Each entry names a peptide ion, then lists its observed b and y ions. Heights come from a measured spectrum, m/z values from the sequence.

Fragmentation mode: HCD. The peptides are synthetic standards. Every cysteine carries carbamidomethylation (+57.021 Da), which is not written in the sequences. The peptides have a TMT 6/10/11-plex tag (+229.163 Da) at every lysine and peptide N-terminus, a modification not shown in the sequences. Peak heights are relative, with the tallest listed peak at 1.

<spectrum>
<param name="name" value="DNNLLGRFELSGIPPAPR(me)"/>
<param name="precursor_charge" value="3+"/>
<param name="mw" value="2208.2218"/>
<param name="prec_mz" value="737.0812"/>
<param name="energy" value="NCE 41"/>
<masses>551.330 773.415 573.283 189.135 686.367 345.197 454.277 286.187 799.451 808.468 829.957 644.846 459.240 276.169 506.790 721.436 921.552 744.904 856.473 933.023 701.388 1050.594 227.642 357.224 878.483 1197.663 580.325 1545.822</masses>
<heights>1.000 0.780 0.670 0.610 0.510 0.430 0.330 0.290 0.280 0.260 0.230 0.210 0.170 0.160 0.160 0.150 0.140 0.130 0.110 0.080 0.070 0.070 0.060 0.060 0.060 0.060 0.050 0.050</heights>
<annotation>"y5" "b12++" "b3" "y1" "b4" "b1" "y4" "y2" "b5" "y8" "b13++" "b9++" "b2" "y5++" "b7++" "y7" "y9" "b11++" "b6" "y17++" "b10++" "y10" "y4++" "y3" "b14++" "y11" "b8++" "b12"</annotation>
</spectrum>

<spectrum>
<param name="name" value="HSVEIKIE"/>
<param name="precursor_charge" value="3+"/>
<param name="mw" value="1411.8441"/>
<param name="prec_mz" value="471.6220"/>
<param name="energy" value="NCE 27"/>
<masses>576.861 341.690 618.402 682.372 261.145 731.486 277.168 454.261 553.330 860.529 398.232 148.060 367.229 633.403 227.634 430.768 366.247</masses>
<heights>1.000 0.422 0.328 0.250 0.219 0.156 0.141 0.141 0.125 0.125 0.109 0.078 0.078 0.062 0.047 0.031 0.016</heights>
<annotation>"b6++" "b4++" "y3" "b4" "y2" "y4" "b3++" "b2" "b3" "y5" "b5++" "y1" "b1" "b7++" "b2++" "y5++" "y4++"</annotation>
</spectrum>

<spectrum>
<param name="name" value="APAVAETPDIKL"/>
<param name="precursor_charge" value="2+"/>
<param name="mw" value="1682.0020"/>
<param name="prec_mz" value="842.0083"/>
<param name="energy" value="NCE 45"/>
<masses>301.207 469.297 489.360 602.444 568.366 814.524 398.260 639.403 768.445 717.471 869.493 915.571 1081.573 1115.651 1044.614</masses>
<heights>1.000 0.470 0.450 0.350 0.280 0.180 0.170 0.160 0.130 0.030 0.030 0.030 0.030 0.020 0.010</heights>
<annotation>"b1" "b3" "y2" "y3" "b4" "y5" "b2" "b5" "b6" "y4" "b7" "y6" "b9" "y8" "y7"</annotation>
</spectrum>

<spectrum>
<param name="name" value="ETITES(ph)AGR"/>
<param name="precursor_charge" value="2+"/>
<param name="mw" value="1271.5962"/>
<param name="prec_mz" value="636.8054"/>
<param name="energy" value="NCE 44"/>
<masses>175.119 460.260 359.213 573.345 303.178 674.392 232.140 803.435</masses>
<heights>1.000 0.530 0.430 0.410 0.320 0.230 0.130 0.090</heights>
<annotation>"y1" "b2" "b1" "b3" "y3" "b4" "y2" "b5"</annotation>
</spectrum>

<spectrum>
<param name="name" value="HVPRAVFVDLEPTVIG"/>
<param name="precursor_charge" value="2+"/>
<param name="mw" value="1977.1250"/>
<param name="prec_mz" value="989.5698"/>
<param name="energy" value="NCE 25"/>
<masses>952.054 895.512 746.927 845.978 1492.847 486.292 625.864 1250.721 466.298 795.454 1512.842 367.229 682.406 1135.694 1363.805 728.419 568.351 615.335 889.557 1611.911 288.192 1036.625</masses>
<heights>1.000 0.980 0.400 0.290 0.280 0.240 0.190 0.090 0.070 0.060 0.050 0.040 0.040 0.040 0.040 0.030 0.020 0.020 0.020 0.020 0.010 0.010</heights>
<annotation>"b15++" "b14++" "b11++" "b13++" "b11" "y5" "b9++" "b9" "b2" "b12++" "y14" "b1" "b10++" "b8" "b10" "y7" "b8++" "y6" "b6" "y15" "y3" "b7"</annotation>
</spectrum>

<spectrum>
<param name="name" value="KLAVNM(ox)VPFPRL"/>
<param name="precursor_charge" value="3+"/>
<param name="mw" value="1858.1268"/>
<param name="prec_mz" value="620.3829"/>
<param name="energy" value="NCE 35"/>
<masses>386.278 492.834 629.377 566.352 435.812 350.760 615.886 294.218 385.256 315.192 728.445 771.549 532.324 587.428 132.102 870.618 984.661 989.524 700.512 737.946</masses>
<heights>1.000 0.942 0.942 0.596 0.500 0.327 0.289 0.231 0.173 0.096 0.096 0.077 0.058 0.058 0.038 0.038 0.038 0.038 0.019 0.019</heights>
<annotation>"b3++" "b5++" "y5" "b6++" "b4++" "b2++" "b7++" "b1++" "y3" "y5++" "y6" "b3" "y4" "b1" "y1" "b4" "b5" "y8" "b2" "b9++"</annotation>
</spectrum>

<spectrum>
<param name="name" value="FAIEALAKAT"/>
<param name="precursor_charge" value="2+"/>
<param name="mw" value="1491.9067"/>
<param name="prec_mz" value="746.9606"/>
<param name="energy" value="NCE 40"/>
<masses>448.276 377.239 690.402 761.440 561.360 874.524 651.913 548.361 619.398 945.561 803.519 932.561 732.482 1116.683 1045.646 687.431</masses>
<heights>1.000 0.830 0.640 0.630 0.420 0.400 0.290 0.240 0.220 0.220 0.190 0.170 0.140 0.130 0.100 0.090</heights>
<annotation>"b2" "b1" "b4" "b5" "b3" "b6" "b8++" "y3" "y4" "b7" "y6" "y7" "y5" "y9" "y8" "b9++"</annotation>
</spectrum>

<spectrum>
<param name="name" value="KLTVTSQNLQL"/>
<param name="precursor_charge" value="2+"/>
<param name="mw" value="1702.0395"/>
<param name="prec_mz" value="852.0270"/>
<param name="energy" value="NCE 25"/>
<masses>786.480 722.450 665.908 260.160 608.887 900.628 1443.894 1001.676 1216.767 1330.809 373.245 587.428 501.342 801.560 803.426 1088.708 487.287 544.858 615.346 702.378</masses>
<heights>1.000 0.800 0.450 0.090 0.090 0.060 0.060 0.040 0.040 0.040 0.030 0.030 0.020 0.020 0.020 0.020 0.010 0.010 0.010 0.010</heights>
<annotation>"b10++" "b9++" "b8++" "y2" "b7++" "b4" "b9" "b5" "b7" "b8" "y3" "b1" "b5++" "b3" "y7" "b6" "y4" "b6++" "y5" "y6"</annotation>
</spectrum>

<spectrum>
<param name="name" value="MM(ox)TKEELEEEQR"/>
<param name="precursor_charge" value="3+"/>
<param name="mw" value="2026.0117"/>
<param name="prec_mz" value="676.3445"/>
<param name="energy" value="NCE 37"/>
<masses>303.178 709.870 175.119 361.211 561.263 432.220 803.389 612.822 760.394 733.885 862.928 932.432 798.407 1061.475 690.305 548.301 669.364 926.957 483.779 508.246 833.911</masses>
<heights>1.000 0.593 0.450 0.242 0.231 0.209 0.198 0.176 0.165 0.143 0.143 0.143 0.132 0.088 0.066 0.055 0.055 0.055 0.033 0.033 0.033</heights>
<annotation>"y2" "y9++" "y1" "b1" "y4" "y3" "y6" "b6++" "y10++" "b8++" "b10++" "y7" "b9++" "y8" "y5" "b5++" "b7++" "b11++" "b4++" "b2" "y11++"</annotation>
</spectrum>